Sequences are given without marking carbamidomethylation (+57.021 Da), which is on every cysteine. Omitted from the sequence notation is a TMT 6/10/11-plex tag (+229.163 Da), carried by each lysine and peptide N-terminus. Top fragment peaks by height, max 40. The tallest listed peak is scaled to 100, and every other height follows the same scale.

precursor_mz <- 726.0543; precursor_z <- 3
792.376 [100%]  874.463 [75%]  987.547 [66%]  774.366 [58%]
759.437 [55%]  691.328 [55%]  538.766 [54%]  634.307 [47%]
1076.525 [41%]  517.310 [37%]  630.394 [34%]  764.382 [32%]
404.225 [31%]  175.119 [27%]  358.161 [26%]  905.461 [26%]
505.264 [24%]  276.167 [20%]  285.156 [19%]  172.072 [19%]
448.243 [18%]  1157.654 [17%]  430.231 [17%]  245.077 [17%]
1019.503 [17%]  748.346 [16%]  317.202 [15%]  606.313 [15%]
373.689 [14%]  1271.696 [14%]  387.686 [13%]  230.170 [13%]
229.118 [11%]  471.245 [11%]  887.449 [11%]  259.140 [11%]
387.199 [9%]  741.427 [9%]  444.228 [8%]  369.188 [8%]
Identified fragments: internal NG = 172.072, y(1) = 175.119, internal LD = 229.118, whole tag = 230.170, internal DE = 245.077, y(2)-NH3 = 259.140, y(2) = 276.167, internal ING = 285.156, b(1) = 317.202, internal LDE = 358.161, y(3)-NH3 = 387.199, y(3) = 404.225, b(2)-H2O = 430.231, b(2) = 448.243, internal LLDE = 471.245, b(3) = 505.264, y(4) = 517.310, a(4) = 606.313, y(5) = 630.394, b(4) = 634.307, b(5) = 691.328, y(6)-H2O = 741.427, y(6) = 759.437, a(6) = 764.382, b(6)-H2O = 774.366, b(6) = 792.376, y(7) = 874.463, b(7)-H2O = 887.449, b(7) = 905.461, y(8) = 987.547, b(8) = 1019.503, b(9) = 1076.525, y(10) = 1157.654, y(11) = 1271.696
Interpretation: SMGEGTINGLLDELLQTR
Confidence in the match: confident, 99%
Mods: only the fixed ones
Chemical formula: C89[13C]4H159N24[15N]O32S
Monoisotopic mass: 2175.1408 Da
Precursor mass error: +0.1 ppm
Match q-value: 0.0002
Measured neutral mass: 2175.141 Da
Order taken from the database: none

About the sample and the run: The sample comes from Homo sapiens. The sample: material: lung tissue; clinical group: never-smoker lung adenocarcinoma without EGFR or ALK alteration; extract: tryptic peptides, high-pH reversed-phase fraction, global proteome; fraction: 4. Proteins were digested with trypsin. Fragmentation: HCD; instrument: Q Exactive.